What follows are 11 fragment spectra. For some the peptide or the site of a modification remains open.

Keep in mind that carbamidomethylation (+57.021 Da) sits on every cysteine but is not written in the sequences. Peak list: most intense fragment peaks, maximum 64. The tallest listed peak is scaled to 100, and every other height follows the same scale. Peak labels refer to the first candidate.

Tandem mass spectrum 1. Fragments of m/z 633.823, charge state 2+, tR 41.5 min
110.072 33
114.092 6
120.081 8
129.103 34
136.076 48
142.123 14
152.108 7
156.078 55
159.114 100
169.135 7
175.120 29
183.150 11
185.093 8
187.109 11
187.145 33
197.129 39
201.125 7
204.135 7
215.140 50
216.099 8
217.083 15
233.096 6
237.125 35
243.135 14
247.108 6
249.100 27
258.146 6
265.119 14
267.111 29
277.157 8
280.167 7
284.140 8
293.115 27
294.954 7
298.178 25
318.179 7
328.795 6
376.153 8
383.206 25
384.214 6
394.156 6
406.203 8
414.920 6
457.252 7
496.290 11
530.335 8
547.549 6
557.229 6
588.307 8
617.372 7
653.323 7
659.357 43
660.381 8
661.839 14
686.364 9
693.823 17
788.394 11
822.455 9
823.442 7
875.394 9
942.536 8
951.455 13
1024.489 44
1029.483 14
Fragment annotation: 110.072 imm H, 136.076 imm Y, 156.078 y1, 187.145 a2, 197.129 b2-18, 215.140 b2, 267.111 y2-17, 284.140 y2, 298.178 b3-18, 383.206 y3, 496.290 y4, 557.229 internal TYEY, 659.357 y5, 788.394 y6, 951.455 y7
Candidate: LTTYEYIVQH
How sure: high
Chemical formula: C59H87N13O18
Intensity explained: 39%
Species: Homo sapiens

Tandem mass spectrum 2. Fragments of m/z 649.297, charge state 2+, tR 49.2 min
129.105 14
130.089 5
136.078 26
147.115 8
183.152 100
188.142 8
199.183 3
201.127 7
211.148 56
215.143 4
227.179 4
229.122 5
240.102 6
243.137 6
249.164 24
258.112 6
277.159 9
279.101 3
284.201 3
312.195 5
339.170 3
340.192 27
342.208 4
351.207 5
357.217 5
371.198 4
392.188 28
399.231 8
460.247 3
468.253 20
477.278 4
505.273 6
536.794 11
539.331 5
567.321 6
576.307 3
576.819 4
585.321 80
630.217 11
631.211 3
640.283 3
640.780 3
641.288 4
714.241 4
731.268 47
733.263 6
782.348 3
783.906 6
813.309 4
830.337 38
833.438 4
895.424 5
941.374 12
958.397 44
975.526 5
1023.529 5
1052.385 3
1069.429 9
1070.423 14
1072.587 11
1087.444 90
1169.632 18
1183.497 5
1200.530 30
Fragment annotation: 136.078 imm Y, 183.152 a2, 211.148 b2, 312.195 a3, 340.192 b3, 468.253 b4, 567.321 b5, 640.283 p-18^2, 640.780 p-17^2, 830.337 y6, 941.374 y7-17, 958.397 y7, 1069.429 y8-18, 1070.423 y8-17, 1087.444 y8, 1183.497 y9-17, 1200.530 y9
Candidate: PLEQVTCYKC
How sure: fairly high
Chemical formula: C55H88N14O18S2
Intensity explained: 53%
Species: Homo sapiens

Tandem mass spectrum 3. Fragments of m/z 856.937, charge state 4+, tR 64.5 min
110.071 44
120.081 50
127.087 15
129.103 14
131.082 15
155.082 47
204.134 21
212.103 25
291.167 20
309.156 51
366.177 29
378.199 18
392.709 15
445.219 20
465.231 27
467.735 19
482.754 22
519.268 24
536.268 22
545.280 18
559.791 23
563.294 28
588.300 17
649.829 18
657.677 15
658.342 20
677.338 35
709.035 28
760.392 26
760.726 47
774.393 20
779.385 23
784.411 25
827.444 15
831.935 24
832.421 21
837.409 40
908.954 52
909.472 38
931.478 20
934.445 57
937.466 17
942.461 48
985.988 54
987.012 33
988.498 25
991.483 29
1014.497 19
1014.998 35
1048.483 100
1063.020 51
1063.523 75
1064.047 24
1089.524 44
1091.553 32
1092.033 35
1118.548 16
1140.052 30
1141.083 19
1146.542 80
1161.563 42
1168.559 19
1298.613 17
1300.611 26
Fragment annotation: 110.071 imm H, 120.081 imm F, 129.103 y1-18, 131.082 a2, 204.134 y2, 212.103 internal GGP, 291.167 y3, 309.156 internal GGPP, 378.199 y4, 465.231 y5, 467.735 y10^2, 519.268 internal PGHLGG, 536.268 y6, 545.280 b12^2, 563.294 b6, 649.829 y14^2, 657.677 y22^3, 677.338 b8, 709.035 y24^3, 760.392 y26^3, 760.726 y26^3 isotope, 774.393 b9, 831.935 y18^2, 837.409 y9, 991.483 y11, 1064.047 b25^2, 1091.553 y25^2
Candidate: SAPGHLGGPPAFGPGPGPGPGPGPIHIGGPPGFASSSGK
How sure: high
Chemical formula: C156H230N44O44
Intensity explained: 37%
Species: Homo sapiens

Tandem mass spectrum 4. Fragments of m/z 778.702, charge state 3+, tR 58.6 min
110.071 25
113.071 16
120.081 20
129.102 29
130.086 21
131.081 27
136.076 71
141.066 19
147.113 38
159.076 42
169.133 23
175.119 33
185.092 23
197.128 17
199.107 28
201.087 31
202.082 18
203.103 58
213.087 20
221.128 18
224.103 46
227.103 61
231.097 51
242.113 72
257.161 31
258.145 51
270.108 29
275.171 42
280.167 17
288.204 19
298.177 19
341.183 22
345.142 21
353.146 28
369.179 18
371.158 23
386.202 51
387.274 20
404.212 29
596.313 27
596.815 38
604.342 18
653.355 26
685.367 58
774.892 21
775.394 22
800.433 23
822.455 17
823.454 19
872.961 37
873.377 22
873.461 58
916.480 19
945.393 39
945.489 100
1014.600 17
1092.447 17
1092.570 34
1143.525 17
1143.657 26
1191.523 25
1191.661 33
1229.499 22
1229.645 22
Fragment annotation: 110.071 imm H, 120.081 imm F, 129.102 y1-18, 130.086 y1-17, 131.081 a2, 141.066 b2-18, 147.113 y1, 159.076 b2, 242.113 b3-18, 257.161 y2-18, 258.145 y2-17, 275.171 y2, 280.167 internal PVT-18, 298.177 internal PVT, 345.142 internal TEN, 371.158 b4-18, 386.202 y3-18, 404.212 y3
Candidate: GTTENSPVTFAHFPEDTVEQK
How sure: fairly high
Chemical formula: C102H152N26O37
Intensity explained: 29%
Species: Homo sapiens

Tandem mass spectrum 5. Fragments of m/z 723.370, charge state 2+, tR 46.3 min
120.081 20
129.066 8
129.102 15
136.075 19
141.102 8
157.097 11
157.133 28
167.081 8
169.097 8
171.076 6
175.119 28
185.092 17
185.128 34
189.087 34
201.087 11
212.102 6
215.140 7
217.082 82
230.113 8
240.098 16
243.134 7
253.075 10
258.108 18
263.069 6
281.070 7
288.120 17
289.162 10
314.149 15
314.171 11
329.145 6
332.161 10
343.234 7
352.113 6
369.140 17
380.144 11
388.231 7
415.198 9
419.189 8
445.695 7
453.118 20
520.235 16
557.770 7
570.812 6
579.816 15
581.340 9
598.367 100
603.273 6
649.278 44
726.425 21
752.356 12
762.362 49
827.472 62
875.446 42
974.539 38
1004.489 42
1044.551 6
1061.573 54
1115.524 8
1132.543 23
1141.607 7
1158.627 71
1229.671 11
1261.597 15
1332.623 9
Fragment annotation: 120.081 imm F, 141.102 internal AP-28, 157.097 internal PS-28, 167.081 internal PS-18, 169.097 internal AP, 175.119 y1, 185.092 internal PS, 189.087 a2, 201.087 internal EA, 212.102 internal TQ-18, 217.082 b2, 230.113 internal TQ, 288.120 b3, 289.162 y2, 314.149 internal PSF-18, 332.161 internal PSF, 388.231 y3, 570.812 y10-18^2, 579.816 y10^2, 581.340 y5-17, 598.367 y5, 726.425 y6, 827.472 y7, 974.539 y8, 1044.551 y9-17, 1061.573 y9, 1141.607 y10-17, 1158.627 y10, 1229.671 y11
Candidate: SEAPSFTQPLVNR
How sure: fairly high
Chemical formula: C63H100N18O21
Intensity explained: 56%
Species: Homo sapiens

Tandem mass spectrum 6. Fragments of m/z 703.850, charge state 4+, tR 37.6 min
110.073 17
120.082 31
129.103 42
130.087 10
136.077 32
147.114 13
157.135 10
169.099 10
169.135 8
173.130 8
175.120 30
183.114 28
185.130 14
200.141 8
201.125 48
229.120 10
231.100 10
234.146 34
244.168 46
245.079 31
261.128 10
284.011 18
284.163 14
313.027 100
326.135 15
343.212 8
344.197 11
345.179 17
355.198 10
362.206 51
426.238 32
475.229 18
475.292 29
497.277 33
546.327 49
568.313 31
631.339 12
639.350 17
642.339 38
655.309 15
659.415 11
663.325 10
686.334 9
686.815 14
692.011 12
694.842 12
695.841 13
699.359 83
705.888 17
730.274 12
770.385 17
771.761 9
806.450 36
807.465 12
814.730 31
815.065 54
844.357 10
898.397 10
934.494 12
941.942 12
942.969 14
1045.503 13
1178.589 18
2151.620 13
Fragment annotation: 120.082 imm F, 129.103 y1-18, 130.087 y1-17, 147.114 y1, 173.130 a2, 183.114 b2-18, 201.125 b2, 234.146 y2, 244.168 a3, 344.197 y3-18, 345.179 y3-17, 355.198 b4-18, 362.206 y3, 475.292 y4, 546.327 y5, 659.415 y6, 694.842 y12-18^2, 699.359 p-18^4, 806.450 y7, 1178.589 y10
Candidate: TVATVFRGPMSMKEVDEQM(+15.99)LAIQSK
How sure: fairly high
Chemical formula: C120H202N32O39S3
Intensity explained: 41%
Species: Homo sapiens

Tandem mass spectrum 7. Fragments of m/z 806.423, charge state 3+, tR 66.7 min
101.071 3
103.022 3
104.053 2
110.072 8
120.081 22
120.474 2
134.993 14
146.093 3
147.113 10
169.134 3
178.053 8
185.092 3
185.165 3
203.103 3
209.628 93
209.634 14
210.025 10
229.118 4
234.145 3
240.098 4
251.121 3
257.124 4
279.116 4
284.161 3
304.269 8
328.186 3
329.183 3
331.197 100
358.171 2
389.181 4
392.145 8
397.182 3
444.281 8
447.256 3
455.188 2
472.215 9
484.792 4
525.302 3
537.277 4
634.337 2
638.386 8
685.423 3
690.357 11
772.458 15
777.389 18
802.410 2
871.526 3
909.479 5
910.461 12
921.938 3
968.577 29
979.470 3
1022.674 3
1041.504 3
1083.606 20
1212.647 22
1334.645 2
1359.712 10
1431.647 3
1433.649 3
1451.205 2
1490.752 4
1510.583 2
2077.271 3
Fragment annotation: 101.071 imm Q, 104.053 imm M, 120.081 imm F, 147.113 y1, 185.092 internal PS, 229.118 internal LD, 234.145 y2, 251.121 internal MF-28, 279.116 internal MF, 284.161 internal PVS, 328.186 internal LDV, 329.183 internal SQL, 331.197 y3, 392.145 internal FED, 444.281 y4, 484.792 y9^2, 525.302 internal PVSQL, 638.386 internal PVSQLI, 685.423 y6, 772.458 y7, 871.526 y8, 968.577 y9, 1083.606 y10, 1212.647 y11, 1359.712 y12, 1490.752 y13
Candidate: VN(+0.98)TRLDVKMFEDPVSQLIPSK
How sure: low
Could also be: VNTRLDVKMFEDPVSQLIPSK via the M+1 peak (very low)
Deamidation and a 13C precursor both add about 1 Da.
Species: Homo sapiens

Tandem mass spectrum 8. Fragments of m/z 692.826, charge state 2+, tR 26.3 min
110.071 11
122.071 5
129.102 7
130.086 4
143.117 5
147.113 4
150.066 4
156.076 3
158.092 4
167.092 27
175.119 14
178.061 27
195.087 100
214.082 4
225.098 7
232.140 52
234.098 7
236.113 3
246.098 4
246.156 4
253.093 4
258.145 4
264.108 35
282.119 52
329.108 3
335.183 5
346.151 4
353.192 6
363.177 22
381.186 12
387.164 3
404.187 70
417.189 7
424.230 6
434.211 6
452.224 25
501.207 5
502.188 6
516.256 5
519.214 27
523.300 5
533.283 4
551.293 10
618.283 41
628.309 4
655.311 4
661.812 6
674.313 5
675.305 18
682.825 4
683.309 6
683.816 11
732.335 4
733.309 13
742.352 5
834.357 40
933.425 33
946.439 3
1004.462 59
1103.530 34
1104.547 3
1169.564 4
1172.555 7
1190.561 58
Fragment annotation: 110.071 imm H, 158.092 y1-17, 167.092 a2, 175.119 y1, 195.087 b2, 225.098 internal HS, 232.140 y2, 258.145 internal SVA, 264.108 b3-18, 282.119 b3, 353.192 a4, 363.177 b4-18, 381.186 b4, 387.164 y4-17, 404.187 y4, 424.230 a5, 434.211 b5-18, 452.224 b5, 501.207 y5-18, 502.188 y5-17, 519.214 y5, 523.300 a6, 533.283 b6-18, 551.293 b6, 618.283 y6, 655.311 y13-18^2, 683.816 p-18^2, 733.309 y7, 834.357 y8, 933.425 y9, 1004.462 y10, 1103.530 y11, 1172.555 y12-18, 1190.561 y12
Candidate: GHSVAVTDVN(+0.98)GDGR
How sure: high
Chemical formula: C55H89N19O23
Intensity explained: 83%
Species: Homo sapiens

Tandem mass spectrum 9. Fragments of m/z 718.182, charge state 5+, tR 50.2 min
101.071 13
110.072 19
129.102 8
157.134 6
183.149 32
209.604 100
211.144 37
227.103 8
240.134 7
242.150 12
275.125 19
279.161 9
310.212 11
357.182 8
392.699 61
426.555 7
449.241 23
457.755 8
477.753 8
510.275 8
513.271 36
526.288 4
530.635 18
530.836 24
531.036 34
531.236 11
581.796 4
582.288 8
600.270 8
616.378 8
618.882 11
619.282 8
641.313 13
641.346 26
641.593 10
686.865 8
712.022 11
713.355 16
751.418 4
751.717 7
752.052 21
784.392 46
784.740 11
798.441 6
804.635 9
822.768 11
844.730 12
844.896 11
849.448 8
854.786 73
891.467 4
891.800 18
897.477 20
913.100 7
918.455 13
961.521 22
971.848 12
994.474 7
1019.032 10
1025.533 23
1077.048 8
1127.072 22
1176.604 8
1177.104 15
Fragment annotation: 101.071 imm Q, 110.072 imm H, 183.149 internal PL-28, 211.144 internal PL, 242.150 internal LQ, 275.125 b2, 310.212 internal PLV, 357.182 b6^2, 392.699 b7^2, 449.241 b8^2, 510.275 internal PPMIA, 513.271 b9^2, 526.288 internal PLVTD, 600.270 b5, 616.378 y5, 641.313 internal PLVTDD, 641.346 y16^3, 713.355 b6, 751.717 y19^3, 784.392 b7, 784.740 y20^3, 798.441 y13^2, 854.786 y22^3, 897.477 b8, 961.521 y16^2, 1019.032 y17^2, 1025.533 b9, 1127.072 y19^2, 1176.604 y20^2, 1177.104 y20^2 isotope
Candidate: HHPPMIALQPLVTDDPTQVHHHQEVILVQTR
How sure: fairly high
Chemical formula: C159H252N48O45S
Intensity explained: 58%
Species: Homo sapiens

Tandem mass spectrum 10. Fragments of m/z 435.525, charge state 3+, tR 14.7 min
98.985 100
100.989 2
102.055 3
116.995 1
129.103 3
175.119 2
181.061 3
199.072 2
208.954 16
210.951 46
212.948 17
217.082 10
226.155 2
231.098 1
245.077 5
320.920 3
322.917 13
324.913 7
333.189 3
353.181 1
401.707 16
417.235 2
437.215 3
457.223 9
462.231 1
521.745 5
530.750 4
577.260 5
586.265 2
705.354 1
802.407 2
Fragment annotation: 102.055 imm E, 175.119 y1, 217.082 a2, 245.077 b2, 333.189 y3, 353.181 y6^2, 401.707 y7^2, 457.223 y8-18^2, 462.231 y4, 521.745 y9-18^2, 530.750 y9^2, 577.260 y5, 586.265 y10-18^2, 705.354 y6, 802.407 y7
Candidate: DEEEPKDESAR
How sure: high
Chemical formula: C51H81N15O25
Intensity explained: 23%
Species: Homo sapiens

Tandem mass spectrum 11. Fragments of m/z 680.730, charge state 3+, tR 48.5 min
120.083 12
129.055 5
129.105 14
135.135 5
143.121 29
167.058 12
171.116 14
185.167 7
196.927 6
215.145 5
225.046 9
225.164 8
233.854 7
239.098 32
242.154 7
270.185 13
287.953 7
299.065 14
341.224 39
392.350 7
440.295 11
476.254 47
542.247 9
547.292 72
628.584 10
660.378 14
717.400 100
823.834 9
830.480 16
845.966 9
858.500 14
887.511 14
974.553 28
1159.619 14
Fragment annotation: 143.121 internal GL-28, 171.116 internal GL, 215.145 internal IT, 242.154 internal GLA, 270.185 internal GLV, 341.224 internal GLVA, 476.254 y4, 547.292 y5, 660.378 y6, 717.400 y7, 830.480 y8, 887.511 y9, 974.553 y10, 1159.619 y13
Candidate: VKGLVAVITGGASGLGLATAER
How sure: fairly high
Chemical formula: C89H158N26O28
Intensity explained: 67%
Species: Homo sapiens

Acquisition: The sample comes from Homo sapiens. Fragmentation was carried out by HCD.